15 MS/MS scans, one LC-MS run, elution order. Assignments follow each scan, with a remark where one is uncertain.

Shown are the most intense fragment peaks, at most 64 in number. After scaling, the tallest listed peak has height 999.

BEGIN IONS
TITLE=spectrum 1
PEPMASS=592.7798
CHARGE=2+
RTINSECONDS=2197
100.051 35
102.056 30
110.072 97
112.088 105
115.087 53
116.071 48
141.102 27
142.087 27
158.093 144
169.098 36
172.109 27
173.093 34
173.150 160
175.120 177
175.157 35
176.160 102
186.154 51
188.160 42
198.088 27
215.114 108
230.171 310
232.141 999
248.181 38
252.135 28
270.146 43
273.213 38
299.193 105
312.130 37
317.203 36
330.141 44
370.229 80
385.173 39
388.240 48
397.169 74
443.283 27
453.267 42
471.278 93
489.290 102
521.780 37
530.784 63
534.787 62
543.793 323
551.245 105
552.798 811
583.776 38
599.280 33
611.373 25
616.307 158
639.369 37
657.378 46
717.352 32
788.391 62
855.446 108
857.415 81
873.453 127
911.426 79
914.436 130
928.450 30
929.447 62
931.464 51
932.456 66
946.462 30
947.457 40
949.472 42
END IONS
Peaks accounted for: {"y1+ +R": 175.12, "y2+ +G": 232.14, "y6+": 616.31, "y7+ +T": 717.35, "y8+ +A": 788.39, "b1+ +[+229.1629]-S[+79.9663]": 397.17, "y1-NH3+": 158.09, "y2-NH3+": 215.11, "y3-NH3+": 330.14, "y6-NH3+": 599.28, "b2-H3PO4+": 370.23, "b3-H3PO4+": 471.28, "b3-H2O+": 551.25, "b5-H3PO4+": 639.37, "b7-H3PO4+": 855.45, "precursor-H3PO4++": 543.79, "precursor-H2O++": 583.78, "internal PA-CO": 141.10, "internal PA": 169.10, "internal AT": 173.09, "internal ATP-H2O": 252.14, "internal ATP": 270.15, "internal PATD": 385.17, "imm(R-NH3)": 112.09, "cleaved tag": 230.17}
ID: [+229.1629]-S[+79.9663]ATPATDGR
How sure: 98%
Modified residues: a TMT 6/10/11-plex tag on the N-terminus and phosphorylation on S1; Bonds covered: 5 of 8; Protein match: CaM kinase-like vesicle-associated protein (Camkv, Q3UHL1)

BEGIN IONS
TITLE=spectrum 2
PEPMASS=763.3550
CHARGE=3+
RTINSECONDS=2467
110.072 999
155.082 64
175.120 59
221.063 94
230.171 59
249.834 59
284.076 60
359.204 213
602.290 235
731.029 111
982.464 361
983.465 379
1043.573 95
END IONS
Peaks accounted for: {"y1+ +R": 175.12, "y3+ +PS": 359.20, "y6+ +GGE": 602.29, "y10+": 982.46, "internal PG": 155.08, "imm(H)": 110.07, "cleaved tag": 230.17, "y10+ iso1": 983.47}
ID: [+229.1629]-TRGS[+79.9663]EESLHPGPEGGEPSR
How sure: 20%
Could also be: [+229.1629]-TRGSEES[+79.9663]LHPGPEGGEPSR, 20%; [+229.1629]-T[+79.9663]RGSEESLHPGPEGGEPSR, 15%

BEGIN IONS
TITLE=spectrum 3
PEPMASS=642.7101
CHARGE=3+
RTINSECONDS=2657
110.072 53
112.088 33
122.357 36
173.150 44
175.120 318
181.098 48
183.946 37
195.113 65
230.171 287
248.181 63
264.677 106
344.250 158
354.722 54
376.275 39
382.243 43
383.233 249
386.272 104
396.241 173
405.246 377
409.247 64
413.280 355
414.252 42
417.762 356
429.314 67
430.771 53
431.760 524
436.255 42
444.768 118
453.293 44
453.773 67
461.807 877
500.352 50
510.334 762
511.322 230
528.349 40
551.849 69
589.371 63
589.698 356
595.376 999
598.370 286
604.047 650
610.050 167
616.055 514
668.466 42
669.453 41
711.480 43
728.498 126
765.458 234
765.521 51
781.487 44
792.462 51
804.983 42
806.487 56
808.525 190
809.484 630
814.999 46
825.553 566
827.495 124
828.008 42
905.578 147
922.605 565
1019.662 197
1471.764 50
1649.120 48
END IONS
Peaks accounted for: {"y1+ +R": 175.12, "y4+ +PVK[+229.1629]": 728.50, "y5+ +P": 825.55, "y5++": 413.28, "y6+ +P": 922.61, "y6++": 461.81, "y7+ +P": 1019.66, "y7++": 510.33, "b1+ +[+229.1629]-R": 386.27, "b3+ +AA": 528.35, "b3++": 264.68, "y4-NH3+": 711.48, "y5-NH3+": 808.53, "y6-NH3+": 905.58, "y6-NH3++": 453.29, "y8-H3PO4++": 551.85, "b3-NH3+": 511.32, "b5-H2O++": 354.72, "b6-H3PO4+": 809.48, "b6-H3PO4++": 405.25, "b7-H3PO4++": 453.77, "a2+": 429.31, "a3+": 500.35, "precursor-H3PO4+++": 610.05, "internal PP": 195.11, "imm(R-NH3)": 112.09, "cleaved tag": 230.17}
ID: [+229.1629]-RAAPTT[+79.9663]PPPPVK[+229.1629]R
How sure: 85%
Could also be: [+229.1629]-RAAPT[+79.9663]TPPPPVK[+229.1629]R, 15%
Modified residues: a TMT 6/10/11-plex tag on the N-terminus, phosphorylation on T6 and a TMT 6/10/11-plex tag on K12; Bonds covered: 7 of 12; Protein match: NCK-interacting protein with SH3 domain (Nckipsd, Q9ESJ4)

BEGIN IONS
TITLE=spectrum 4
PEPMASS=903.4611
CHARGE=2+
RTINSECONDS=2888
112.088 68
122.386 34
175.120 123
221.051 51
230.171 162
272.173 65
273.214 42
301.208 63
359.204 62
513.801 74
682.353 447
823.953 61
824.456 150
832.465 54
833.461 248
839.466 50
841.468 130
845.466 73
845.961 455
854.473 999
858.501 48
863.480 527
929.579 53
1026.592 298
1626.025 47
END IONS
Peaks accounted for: {"y1+ +R": 175.12, "y2+ +P": 272.17, "y3+ +S": 359.20, "y6+ +PPE": 682.35, "b1+ +[+229.1629]-A": 301.21, "b6+": 858.50, "b6-NH3+": 841.47, "b8-H3PO4+": 1026.59, "b8-H3PO4++": 513.80, "a1+": 273.21, "precursor-H3PO4++": 854.47, "imm(R-NH3)": 112.09, "cleaved tag": 230.17}
ID: [+229.1629]-AQTTARVS[+79.9663]PPESPR
How sure: 90%
Modified residues: a TMT 6/10/11-plex tag on the N-terminus and phosphorylation on S8; Bonds covered: 6 of 13

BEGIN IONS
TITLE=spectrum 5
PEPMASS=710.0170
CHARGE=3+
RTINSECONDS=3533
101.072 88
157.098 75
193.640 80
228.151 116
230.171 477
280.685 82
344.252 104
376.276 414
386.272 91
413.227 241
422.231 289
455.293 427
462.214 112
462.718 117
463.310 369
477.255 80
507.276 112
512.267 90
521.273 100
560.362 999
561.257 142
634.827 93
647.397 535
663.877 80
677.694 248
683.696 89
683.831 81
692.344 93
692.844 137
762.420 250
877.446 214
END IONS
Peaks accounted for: {"y1+ +K[+229.1629]": 376.28, "y2+ +S": 463.31, "y3+ +P": 560.36, "y3++": 280.69, "y4+ +S": 647.40, "y5+ +D": 762.42, "y6+ +D": 877.45, "b1+ +[+229.1629]-R": 386.27, "b1++": 193.64, "b6++": 462.21, "b2-H3PO4+": 455.29, "b2-H3PO4++": 228.15, "b6-H3PO4++": 413.23, "b7-H3PO4++": 477.26, "b10-H3PO4++": 634.83, "b11-H3PO4++": 692.34, "imm(Q)": 101.07, "cleaved tag": 230.17, "b6++ iso1": 462.72, "b11-H3PO4++ iso1": 692.84}
ID: [+229.1629]-RS[+79.9663]PSADQSLDDSPSK[+229.1629]
How sure: 98%
Modified residues: a TMT 6/10/11-plex tag on the N-terminus, phosphorylation on S2 and a TMT 6/10/11-plex tag on K15; Bonds covered: 8 of 14; Protein match: Potassium voltage-gated channel subfamily KQT member 2 (Kcnq2, Q9Z351)

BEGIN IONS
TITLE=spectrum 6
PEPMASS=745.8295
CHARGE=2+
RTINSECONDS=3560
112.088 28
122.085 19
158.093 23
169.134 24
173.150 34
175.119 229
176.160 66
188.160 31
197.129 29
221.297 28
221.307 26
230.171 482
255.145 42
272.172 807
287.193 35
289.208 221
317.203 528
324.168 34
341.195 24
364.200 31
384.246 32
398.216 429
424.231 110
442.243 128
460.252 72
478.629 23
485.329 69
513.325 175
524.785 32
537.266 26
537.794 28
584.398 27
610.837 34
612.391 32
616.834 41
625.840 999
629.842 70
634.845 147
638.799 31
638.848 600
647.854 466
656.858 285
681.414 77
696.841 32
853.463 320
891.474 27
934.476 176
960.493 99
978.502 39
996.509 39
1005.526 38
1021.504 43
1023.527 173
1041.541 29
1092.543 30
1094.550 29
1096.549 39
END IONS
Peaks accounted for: {"y1+ +R": 175.12, "y2+ +P": 272.17, "b1+ +[+229.1629]-S": 317.20, "b3+ +PV": 513.33, "b4+ +V": 612.39, "y1-NH3+": 158.09, "y2-NH3+": 255.15, "y3-H3PO4+": 341.20, "y4-H3PO4+": 442.24, "b5-H3PO4+": 681.41, "b7-H3PO4+": 853.46, "a1+": 289.21, "a3+": 485.33, "a4+": 584.40, "precursor-H3PO4++": 696.84, "imm(R-NH3)": 112.09, "cleaved tag": 230.17}
ID: [+229.1629]-SPVVS[+79.9663]GDTS[+79.9663]PR
How sure: 98%
Modified residues: a TMT 6/10/11-plex tag on the N-terminus, phosphorylation on S5 and phosphorylation on S9; Bonds covered: 5 of 10; Protein match: Microtubule-associated protein tau (Mapt, P10637)

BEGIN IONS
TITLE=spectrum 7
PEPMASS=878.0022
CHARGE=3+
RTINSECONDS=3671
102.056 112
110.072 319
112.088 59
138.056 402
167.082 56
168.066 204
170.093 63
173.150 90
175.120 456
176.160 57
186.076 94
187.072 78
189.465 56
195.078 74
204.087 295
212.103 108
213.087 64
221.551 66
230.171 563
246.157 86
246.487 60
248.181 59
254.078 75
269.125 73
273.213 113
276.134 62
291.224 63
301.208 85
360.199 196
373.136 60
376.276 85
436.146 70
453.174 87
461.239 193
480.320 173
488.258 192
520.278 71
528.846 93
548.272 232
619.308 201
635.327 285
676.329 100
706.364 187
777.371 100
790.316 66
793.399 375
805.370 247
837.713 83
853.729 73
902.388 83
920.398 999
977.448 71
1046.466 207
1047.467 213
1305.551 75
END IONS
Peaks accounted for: {"y1+ +R": 175.12, "y2+ +A": 246.16, "y3+ +N": 360.20, "y4+ +Q": 488.26, "y5+ +F": 635.33, "y6+ +A": 706.36, "y7+ +S": 793.40, "b1+ +[+229.1629]-A": 301.21, "b2+ +C[+57.0215]": 461.24, "b3+ +S": 548.27, "b4+ +A": 619.31, "b5+ +G": 676.33, "b6+ +E": 805.37, "b7+ +D": 920.40, "y9-H3PO4+": 977.45, "b7-H2O+": 902.39, "a1+": 273.21, "a3+": 520.28, "internal GE": 187.07, "internal PN": 212.10, "internal DP": 213.09, "internal PNG": 269.13, "internal FQ": 276.13, "internal AGED": 373.14, "imm(E)": 102.06, "imm(R-NH3)": 112.09, "cleaved tag": 230.17}
ID: [+229.1629]-AC[+57.0215]SAGEDPNGSDS[+79.9663]S[+79.9663]DSAFQNAR
How sure: 55%
Could also be: [+229.1629]-AC[+57.0215]SAGEDPNGS[+79.9663]DSS[+79.9663]DSAFQNAR, 30%; [+229.1629]-AC[+57.0215]SAGEDPNGS[+79.9663]DS[+79.9663]SDSAFQNAR, 10%
Protein match: Prickle-like protein 2 (Prickle2, Q80Y24)

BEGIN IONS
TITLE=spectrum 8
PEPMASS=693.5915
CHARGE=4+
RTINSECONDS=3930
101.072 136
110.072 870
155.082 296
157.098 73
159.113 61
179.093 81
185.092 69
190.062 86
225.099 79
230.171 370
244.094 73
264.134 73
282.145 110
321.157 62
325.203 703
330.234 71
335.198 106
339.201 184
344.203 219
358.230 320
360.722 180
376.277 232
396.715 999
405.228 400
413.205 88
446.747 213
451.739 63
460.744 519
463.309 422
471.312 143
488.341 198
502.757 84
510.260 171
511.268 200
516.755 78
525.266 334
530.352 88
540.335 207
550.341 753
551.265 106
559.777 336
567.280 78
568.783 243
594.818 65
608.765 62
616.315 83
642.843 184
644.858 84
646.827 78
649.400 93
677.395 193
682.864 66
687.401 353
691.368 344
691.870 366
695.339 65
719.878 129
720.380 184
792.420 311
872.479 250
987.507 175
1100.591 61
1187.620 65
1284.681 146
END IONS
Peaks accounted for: {"y1+ +K[+229.1629]": 376.28, "y2+ +S": 463.31, "y3+ +S": 550.34, "y4+ +H": 687.40, "y4++": 344.20, "y6+ +GQ": 872.48, "y7+ +D": 987.51, "y8+ +L": 1100.59, "y9+ +S": 1187.62, "y10+ +P": 1284.68, "y10++": 642.84, "y11++ +P": 691.37, "y12++ +G": 719.88, "b1+ +[+229.1629]-Q": 358.23, "b2+ +L": 471.31, "y4-H2O++": 335.20, "b3-H3PO4+": 540.34, "b4-H3PO4+": 677.40, "b4-H3PO4++": 339.20, "b5-H3PO4+": 792.42, "b5-H3PO4++": 396.72, "b6-H3PO4++": 460.74, "b7-H3PO4++": 525.27, "b8-H3PO4++": 568.78, "b8-H2O++": 608.77, "b10-H3PO4++": 646.83, "a1+": 330.23, "internal GP": 155.08, "internal VG": 157.10, "internal PS": 185.09, "internal HS": 225.10, "internal DQ": 244.09, "internal PPS-H2O": 264.13, "internal PPS": 282.15, "internal PSLD": 413.21, "internal PPSLD": 510.26, "internal PPSLDG": 567.28, "imm(Q)": 101.07, "imm(H)": 110.07, "cleaved tag": 230.17, "y11++ iso1": 691.87, "y12++ iso1": 720.38}
ID: [+229.1629]-QLS[+79.9663]HDQESVGPPSLDGQHSSK[+229.1629]
How sure: 99%
Modified residues: a TMT 6/10/11-plex tag on the N-terminus, phosphorylation on S3 and a TMT 6/10/11-plex tag on K21; Bonds covered: 13 of 20; Protein match: Rho GTPase-activating protein 21 (Arhgap21, Q6DFV3)

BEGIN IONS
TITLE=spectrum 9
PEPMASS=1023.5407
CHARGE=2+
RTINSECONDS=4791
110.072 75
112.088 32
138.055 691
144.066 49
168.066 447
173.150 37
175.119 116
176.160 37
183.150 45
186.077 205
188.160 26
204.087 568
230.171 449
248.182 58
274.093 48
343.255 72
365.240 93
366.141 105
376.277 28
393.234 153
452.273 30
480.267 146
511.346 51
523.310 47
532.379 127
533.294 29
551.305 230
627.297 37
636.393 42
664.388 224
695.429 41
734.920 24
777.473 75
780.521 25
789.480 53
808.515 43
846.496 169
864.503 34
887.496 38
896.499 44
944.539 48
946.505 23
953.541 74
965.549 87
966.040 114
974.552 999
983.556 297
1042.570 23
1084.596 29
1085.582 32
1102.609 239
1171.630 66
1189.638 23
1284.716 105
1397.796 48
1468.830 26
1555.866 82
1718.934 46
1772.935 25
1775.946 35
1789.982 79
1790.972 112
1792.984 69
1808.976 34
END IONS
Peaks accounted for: {"y1+ +R": 175.12, "y2+ +K[+229.1629]": 532.38, "y4+ +QE": 789.48, "y7+ +PSE": 1102.61, "b1+ +[+229.1629]-Y": 393.23, "b2+ +S": 480.27, "b3+ +A": 551.31, "b4+ +L": 664.39, "b5+ +L": 777.47, "y7-H2O+": 1084.60, "y7-NH3+": 1085.58, "y8-H3PO4+": 1171.63, "y9-H3PO4+": 1284.72, "y10-H3PO4+": 1397.80, "y11-H3PO4+": 1468.83, "y11-H3PO4++": 734.92, "y12-H3PO4+": 1555.87, "b3-H2O+": 533.29, "b6-H3PO4+": 846.50, "b12-H3PO4++": 887.50, "a1+": 365.24, "a2+": 452.27, "a3+": 523.31, "a4+": 636.39, "precursor-H3PO4++": 974.55, "imm(R-NH3)": 112.09, "cleaved tag": 230.17}
ID: [+229.1629]-YSALLS[+79.9663]PSEQEK[+229.1629]R
How sure: 99%
Modified residues: a TMT 6/10/11-plex tag on the N-terminus, phosphorylation on S6 and a TMT 6/10/11-plex tag on K12; Bonds covered: 9 of 12; Protein match: Arf-GAP with coiled-coil, ANK repeat and PH domain-containing protein 2 (Acap2, Q6ZQK5)

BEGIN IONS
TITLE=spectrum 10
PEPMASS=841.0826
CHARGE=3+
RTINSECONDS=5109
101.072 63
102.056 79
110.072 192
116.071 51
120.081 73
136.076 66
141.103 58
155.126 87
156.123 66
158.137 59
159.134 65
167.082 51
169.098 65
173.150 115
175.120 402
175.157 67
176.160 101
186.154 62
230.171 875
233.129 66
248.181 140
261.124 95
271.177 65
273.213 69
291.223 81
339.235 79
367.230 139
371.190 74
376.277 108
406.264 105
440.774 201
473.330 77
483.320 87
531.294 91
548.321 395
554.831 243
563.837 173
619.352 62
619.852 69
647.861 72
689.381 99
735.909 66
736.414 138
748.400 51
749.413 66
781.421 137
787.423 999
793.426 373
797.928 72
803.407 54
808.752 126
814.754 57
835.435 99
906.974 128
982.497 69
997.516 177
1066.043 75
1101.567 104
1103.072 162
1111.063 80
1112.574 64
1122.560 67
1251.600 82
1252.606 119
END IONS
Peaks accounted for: {"y1+ +R": 175.12, "y4+ +PYL": 548.32, "y6+ +AE": 748.40, "y7+ +S": 835.44, "y8+ +F": 982.50, "b1+ +[+229.1629]-H": 367.23, "b3++ +SK[+229.1629]": 406.26, "y2-NH3+": 271.18, "y4-NH3+": 531.29, "y10-CH4SO+": 1122.56, "y11-CH4SO+": 1251.60, "b4-H3PO4++": 440.77, "b6-H3PO4++": 554.83, "b7-H3PO4++": 619.35, "b8-H3PO4++": 647.86, "a1+": 339.24, "imm(E)": 102.06, "imm(H)": 110.07, "imm(F)": 120.08, "imm(Y)": 136.08, "cleaved tag": 230.17, "b7-H3PO4++ iso1": 619.85, "y11-CH4SO+ iso1": 1252.61}
ID: [+229.1629]-HSK[+229.1629]S[+79.9663]IDEGM[+15.9949]FSAEPYLR
How sure: 95%
Could also be: [+229.1629]-HS[+79.9663]K[+229.1629]SIDEGM[+15.9949]FSAEPYLR, 5%
Modified residues: a TMT 6/10/11-plex tag on the N-terminus, a TMT 6/10/11-plex tag on K3, phosphorylation on S4 and oxidation on M9; Bonds covered: 7 of 16; Protein match: SH3 and multiple ankyrin repeat domains protein 1 (Shank1, D3YZU1)

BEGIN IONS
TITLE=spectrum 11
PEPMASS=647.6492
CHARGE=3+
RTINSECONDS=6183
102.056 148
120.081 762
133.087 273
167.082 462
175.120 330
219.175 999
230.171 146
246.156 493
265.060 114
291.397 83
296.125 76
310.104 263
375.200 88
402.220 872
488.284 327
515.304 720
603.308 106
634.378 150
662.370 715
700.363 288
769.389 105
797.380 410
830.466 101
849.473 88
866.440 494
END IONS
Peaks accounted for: {"y1+ +R": 175.12, "y2+ +A": 246.16, "y3+ +E": 375.20, "y4+ +L": 488.28, "y5+ +D": 603.31, "y6+ +P": 700.36, "b2+ +[+229.1629]-GD": 402.22, "b3+ +I": 515.30, "b4+ +F": 662.37, "y7-H3PO4+": 769.39, "y8-H3PO4+": 866.44, "b6-H2O+": 830.47, "a4+": 634.38, "internal PS[+79.9663]": 265.06, "imm(E)": 102.06, "imm(F)": 120.08, "cleaved tag": 230.17}
ID: [+229.1629]-GDIFVSEPS[+79.9663]PDLEAR
How sure: 95%
Modified residues: a TMT 6/10/11-plex tag on the N-terminus and phosphorylation on S9; Bonds covered: 9 of 14; Protein match: Tectonin beta-propeller repeat-containing protein 1 (Tecpr1, Q80VP0)

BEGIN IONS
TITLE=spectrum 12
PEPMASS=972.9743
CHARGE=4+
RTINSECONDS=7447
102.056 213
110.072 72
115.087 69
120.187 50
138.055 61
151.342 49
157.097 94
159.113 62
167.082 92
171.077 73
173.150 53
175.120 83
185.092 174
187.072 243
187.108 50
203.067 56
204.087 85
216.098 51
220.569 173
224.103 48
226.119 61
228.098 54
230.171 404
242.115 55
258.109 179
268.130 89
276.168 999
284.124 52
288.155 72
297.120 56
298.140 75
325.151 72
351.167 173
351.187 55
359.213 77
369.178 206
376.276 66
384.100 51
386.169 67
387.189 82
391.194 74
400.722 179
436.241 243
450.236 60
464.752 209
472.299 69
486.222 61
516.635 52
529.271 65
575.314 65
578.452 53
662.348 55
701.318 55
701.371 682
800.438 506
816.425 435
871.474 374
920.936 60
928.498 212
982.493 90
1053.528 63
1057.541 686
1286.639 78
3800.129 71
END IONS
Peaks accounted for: {"y1+ +R": 175.12, "y2+ +T": 276.17, "y3+ +D": 391.19, "y5+ +AI": 575.31, "y6+ +S": 662.35, "y8+ +PG": 816.43, "b1+ +[+229.1629]-E": 359.21, "b2+ +I": 472.30, "b4+ +ND": 701.37, "b5+ +V": 800.44, "b6+ +A": 871.47, "b7+ +G": 928.50, "b8+ +E": 1057.54, "y7-H2O++": 351.19, "y9-H3PO4++": 450.24, "internal PS-CO": 157.10, "internal SV-CO": 159.11, "internal PS-H2O": 167.08, "internal PS": 185.09, "internal GE": 187.07, "internal SV": 187.11, "internal DS": 203.07, "internal GSA": 216.10, "internal PGS-H2O": 224.10, "internal PGS": 242.12, "internal AGE": 258.11, "internal SVT": 288.16, "internal PSTT": 387.19, "imm(E)": 102.06, "cleaved tag": 230.17}
ID: [+229.1629]-EINDVAGEIDSVTSSGTAPSTTVSTAATT[+79.9663]PGSAIDTR
How sure: 70%

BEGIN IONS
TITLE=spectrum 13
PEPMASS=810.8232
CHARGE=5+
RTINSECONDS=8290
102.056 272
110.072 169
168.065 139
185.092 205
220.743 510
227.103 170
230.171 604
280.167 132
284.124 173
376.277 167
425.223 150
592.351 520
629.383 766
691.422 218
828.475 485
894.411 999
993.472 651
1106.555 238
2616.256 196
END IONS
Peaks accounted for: {"y1+ +K[+229.1629]": 376.28, "y3+ +SE": 592.35, "y4+ +V": 691.42, "y5+ +H": 828.48, "b5+": 894.41, "b6+ +V": 993.47, "b7+ +L": 1106.56, "internal PE": 227.10, "internal GPE": 284.12, "imm(E)": 102.06, "imm(H)": 110.07, "cleaved tag": 230.17}
ID: [+229.1629]-YQDEEVLPPEHIS[+79.9663]PQVTNEVLGPELVHVSEK[+229.1629]
How sure: 50%
Could also be: [+229.1629]-YQDEEVLPPEHISPQVT[+79.9663]NEVLGPELVHVSEK[+229.1629], 5%

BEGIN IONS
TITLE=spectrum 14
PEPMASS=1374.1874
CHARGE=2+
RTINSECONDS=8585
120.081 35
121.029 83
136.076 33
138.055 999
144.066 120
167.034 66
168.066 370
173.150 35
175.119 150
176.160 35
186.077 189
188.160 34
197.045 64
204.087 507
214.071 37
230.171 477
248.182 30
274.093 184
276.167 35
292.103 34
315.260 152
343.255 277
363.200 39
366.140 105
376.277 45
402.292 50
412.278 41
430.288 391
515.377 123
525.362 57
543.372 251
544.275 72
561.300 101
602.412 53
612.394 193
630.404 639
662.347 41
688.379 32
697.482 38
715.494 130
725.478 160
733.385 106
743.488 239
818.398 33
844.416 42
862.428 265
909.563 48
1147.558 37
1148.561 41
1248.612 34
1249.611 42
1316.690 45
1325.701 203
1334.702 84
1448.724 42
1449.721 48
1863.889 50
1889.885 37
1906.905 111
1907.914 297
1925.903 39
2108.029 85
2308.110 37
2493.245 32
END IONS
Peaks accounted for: {"y1+ +R": 175.12, "y2+ +T": 276.17, "y3+ +S": 363.20, "y5+ +PT": 561.30, "y6+ +T": 662.35, "y7+ +A": 733.39, "y8+ +E": 862.43, "y11+ +GLD": 1147.56, "y12+ +T": 1248.61, "y14+ +SL": 1448.72, "b1+ +[+229.1629]-L": 343.26, "b2+ +S": 430.29, "b3+ +I": 543.37, "b4+ +S": 630.40, "b5+ +L": 743.49, "y5-NH3+": 544.28, "y8-H2O+": 844.42, "y18-H3PO4+": 1906.91, "b2-H2O+": 412.28, "b3-H2O+": 525.36, "b4-H2O+": 612.39, "b5-H2O+": 725.48, "b7-H3PO4+": 909.56, "a1+": 315.26, "a2+": 402.29, "a3+": 515.38, "a4+": 602.41, "a5+": 715.49, "imm(Y)": 136.08, "cleaved tag": 230.17, "y11+ iso1": 1148.56, "y12+ iso1": 1249.61, "y14+ iso1": 1449.72}
ID: [+229.1629]-LSISLPS[+79.9663]YESLTGLDEATPTSTR
How sure: 95%
Modified residues: a TMT 6/10/11-plex tag on the N-terminus and phosphorylation on S7; Bonds covered: 15 of 22; Protein match: Transmembrane protein 51 (Tmem51, Q99LG1)

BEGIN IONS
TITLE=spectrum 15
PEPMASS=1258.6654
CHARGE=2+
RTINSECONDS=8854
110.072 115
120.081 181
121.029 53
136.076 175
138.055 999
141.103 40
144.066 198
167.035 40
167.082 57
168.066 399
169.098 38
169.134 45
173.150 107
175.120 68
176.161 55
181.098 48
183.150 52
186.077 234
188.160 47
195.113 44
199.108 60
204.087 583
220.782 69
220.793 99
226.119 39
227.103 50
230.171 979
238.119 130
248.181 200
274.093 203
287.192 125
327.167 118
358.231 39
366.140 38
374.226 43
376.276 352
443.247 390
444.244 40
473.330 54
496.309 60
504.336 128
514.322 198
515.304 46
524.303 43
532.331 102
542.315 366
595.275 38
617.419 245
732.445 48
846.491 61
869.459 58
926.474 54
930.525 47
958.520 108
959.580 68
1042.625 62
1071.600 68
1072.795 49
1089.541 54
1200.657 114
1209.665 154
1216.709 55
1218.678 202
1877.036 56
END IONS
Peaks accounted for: {"y1+ +K[+229.1629]": 376.28, "y2+ +Q": 504.34, "y3+ +I": 617.42, "y4+ +D": 732.45, "y5+ +N": 846.49, "y6+ +L": 959.58, "y9+ +SGL": 1216.71, "y15+": 1877.04, "b1+ +[+229.1629]-G": 287.19, "b2+ +S": 374.23, "b3-H3PO4+": 443.25, "b4-H3PO4+": 542.32, "b7-H3PO4+": 869.46, "b8-H3PO4+": 926.47, "b9-H3PO4+": 1089.54, "precursor-H3PO4++": 1209.67, "imm(Y)": 136.08, "cleaved tag": 230.17}
ID: [+229.1629]-GSS[+79.9663]VPTEGYISGLLNDIQK[+229.1629]
How sure: 98%
Modified residues: a TMT 6/10/11-plex tag on the N-terminus, phosphorylation on S3 and a TMT 6/10/11-plex tag on K19; Bonds covered: 10 of 18; Protein match: Serine/threonine-protein kinase PAK 6 (Pak6, Q3ULB5)

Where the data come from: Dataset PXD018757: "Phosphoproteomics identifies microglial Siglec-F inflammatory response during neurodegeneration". organism=Mus musculus. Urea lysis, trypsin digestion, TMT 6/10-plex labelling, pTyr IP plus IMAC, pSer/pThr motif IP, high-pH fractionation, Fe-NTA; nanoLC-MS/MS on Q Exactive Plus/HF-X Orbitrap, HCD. Sample details: method: TMT labelled, phosphopeptide enrichment, LC-MS/MS. The sample was digested using trypsin. Precursors were fragmented using HCD.